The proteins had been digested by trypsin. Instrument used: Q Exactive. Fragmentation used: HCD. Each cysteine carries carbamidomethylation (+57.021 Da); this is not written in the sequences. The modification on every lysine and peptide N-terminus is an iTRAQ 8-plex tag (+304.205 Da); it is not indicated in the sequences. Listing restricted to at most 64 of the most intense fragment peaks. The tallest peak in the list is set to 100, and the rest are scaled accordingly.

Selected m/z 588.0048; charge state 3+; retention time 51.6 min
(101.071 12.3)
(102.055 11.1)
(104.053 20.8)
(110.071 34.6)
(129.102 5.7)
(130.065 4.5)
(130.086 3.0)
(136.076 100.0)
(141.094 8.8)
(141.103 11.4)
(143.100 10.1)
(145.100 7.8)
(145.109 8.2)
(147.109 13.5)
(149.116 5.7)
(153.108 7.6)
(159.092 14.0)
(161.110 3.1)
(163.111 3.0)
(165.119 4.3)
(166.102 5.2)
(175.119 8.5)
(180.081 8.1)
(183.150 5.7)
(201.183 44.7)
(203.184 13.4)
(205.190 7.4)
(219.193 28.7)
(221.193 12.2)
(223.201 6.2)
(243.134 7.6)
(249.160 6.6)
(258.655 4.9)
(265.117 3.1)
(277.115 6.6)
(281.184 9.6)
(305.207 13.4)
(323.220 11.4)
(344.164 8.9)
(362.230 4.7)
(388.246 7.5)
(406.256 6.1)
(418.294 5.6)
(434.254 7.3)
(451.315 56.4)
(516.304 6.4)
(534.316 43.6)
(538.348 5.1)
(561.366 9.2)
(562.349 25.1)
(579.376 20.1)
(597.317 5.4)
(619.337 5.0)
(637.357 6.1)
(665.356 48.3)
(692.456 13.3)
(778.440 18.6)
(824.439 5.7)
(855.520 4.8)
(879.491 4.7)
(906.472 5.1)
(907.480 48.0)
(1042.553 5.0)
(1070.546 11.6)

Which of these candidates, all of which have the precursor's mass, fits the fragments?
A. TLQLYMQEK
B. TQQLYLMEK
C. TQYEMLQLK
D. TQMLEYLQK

D, sequence TQMLEYLQK. Counting the matched b and y ions gives 2 for A, 3 for B, 5 for C and 10 for D.

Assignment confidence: 99%
Fragment ions: 101.071 Imm-Q; 102.055 Imm-E; 104.053 Imm-M; 136.076 Imm-Y; 243.134 internal-LE; 406.256 b1; 451.315 y1; 516.304 b2-H2O; 534.316 b2; 561.366 y2-H2O; 562.349 y2-NH3; 579.376 y2; 637.357 a3; 665.356 b3; 692.456 y3; 778.440 b4; 855.520 y4; 879.491 a5; 907.480 b5; 1042.553 a6; 1070.546 b6